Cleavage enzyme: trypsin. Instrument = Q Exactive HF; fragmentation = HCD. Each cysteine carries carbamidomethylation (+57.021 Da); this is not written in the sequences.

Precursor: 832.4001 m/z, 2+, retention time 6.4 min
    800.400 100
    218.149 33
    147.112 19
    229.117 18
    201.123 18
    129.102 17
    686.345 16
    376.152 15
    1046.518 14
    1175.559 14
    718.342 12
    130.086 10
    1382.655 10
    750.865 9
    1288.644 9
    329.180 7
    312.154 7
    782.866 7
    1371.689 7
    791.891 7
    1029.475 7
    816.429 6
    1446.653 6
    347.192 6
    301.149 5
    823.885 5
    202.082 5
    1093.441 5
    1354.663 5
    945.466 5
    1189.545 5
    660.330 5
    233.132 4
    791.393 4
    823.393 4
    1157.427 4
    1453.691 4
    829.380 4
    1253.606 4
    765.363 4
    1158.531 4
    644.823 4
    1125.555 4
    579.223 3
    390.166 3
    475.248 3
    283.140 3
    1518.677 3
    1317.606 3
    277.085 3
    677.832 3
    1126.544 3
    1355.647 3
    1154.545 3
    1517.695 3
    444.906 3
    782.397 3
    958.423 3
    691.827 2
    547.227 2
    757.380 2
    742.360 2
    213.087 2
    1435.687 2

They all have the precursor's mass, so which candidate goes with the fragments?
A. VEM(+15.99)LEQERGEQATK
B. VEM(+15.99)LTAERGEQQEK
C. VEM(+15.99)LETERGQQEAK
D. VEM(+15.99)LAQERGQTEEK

Best fit: C
Looking at matched b and y ions, we get 11 for A, 10 for B, 20 for C and 10 for D.

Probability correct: 0.99
Fragment annotation:
- 147.112: y1
- 218.149: y2
- 347.192: y3
- 475.248: y4
- 660.330: y6
- 816.429: y7
- 945.466: y8
- 1046.518: y9
- 1175.559: y10
- 1288.644: y11
- 644.823: y11 2+
- 1435.687: y12
- 718.342: y12 2+
- 782.866: y13 2+
- 229.117: b2
- 376.152: b3
- 1189.545: b10
- 1317.606: b11
- 1446.653: b12
- 1517.695: b13
- 129.102: y1-H2O
- 130.086: y1-NH3
- 329.180: y3-H2O
- 1158.531: y10-NH3
- 1371.689: y12-CH4SO
- 686.345: y12-CH4SO 2+
- 750.865: y13-CH4SO 2+
- 312.154: b3-CH4SO
- 1125.555: b10-CH4SO
- 1253.606: b11-CH4SO
- 1382.655: b12-CH4SO
- 1453.691: b13-CH4SO
- 201.123: a2
- 800.400: parent-CH4SO 2+
- 823.393: parent-H2O 2+
- 823.885: parent-NH3 2+
- 277.085: EM(+15.99) internal
- 390.166: EM(+15.99)L internal